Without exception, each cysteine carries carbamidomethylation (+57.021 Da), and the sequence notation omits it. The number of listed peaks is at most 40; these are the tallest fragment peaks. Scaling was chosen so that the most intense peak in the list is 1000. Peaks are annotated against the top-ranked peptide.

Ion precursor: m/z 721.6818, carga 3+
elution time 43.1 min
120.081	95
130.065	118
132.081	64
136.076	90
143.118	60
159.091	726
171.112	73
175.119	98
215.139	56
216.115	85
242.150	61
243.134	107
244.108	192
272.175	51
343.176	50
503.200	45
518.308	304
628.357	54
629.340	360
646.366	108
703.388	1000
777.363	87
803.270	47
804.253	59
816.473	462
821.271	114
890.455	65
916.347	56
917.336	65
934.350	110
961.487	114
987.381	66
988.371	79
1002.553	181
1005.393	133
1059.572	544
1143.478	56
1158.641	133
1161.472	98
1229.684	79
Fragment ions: {"y1": 175.119, "y4": 518.308, "y5": 646.366, "y6": 703.388, "y7": 816.473, "y8": 1002.553, "y9": 1059.572, "y10": 1158.641, "y11": 1229.684, "b9": 821.271, "b10": 934.350, "b11": 1005.393, "y5-17": 629.340, "b9-17": 804.253, "b10-18": 916.347, "b10-17": 917.336, "b11-18": 987.381, "b11-17": 988.371, "b13-18": 1143.478, "GI-28 internal": 143.118, "GI internal": 171.112, "GIA internal": 242.150, "GW internal": 244.108, "VGW internal": 343.176, "imm F": 120.081, "imm W": 159.091}
Shortlist: {"AGSM(ox)DNGDGIAVGWLGQPVFR": 0.75}
Neutral mass: 2162.024 Da

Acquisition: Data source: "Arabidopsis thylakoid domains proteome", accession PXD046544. The biological material was derived from Arabidopsis thaliana. Experimental condition: strain: Col-0; genotype: wild type; material: thylakoid grana fraction. Protease used: trypsin. Tandem mass spectra were obtained on Q Exactive by means of HCD fragmentation.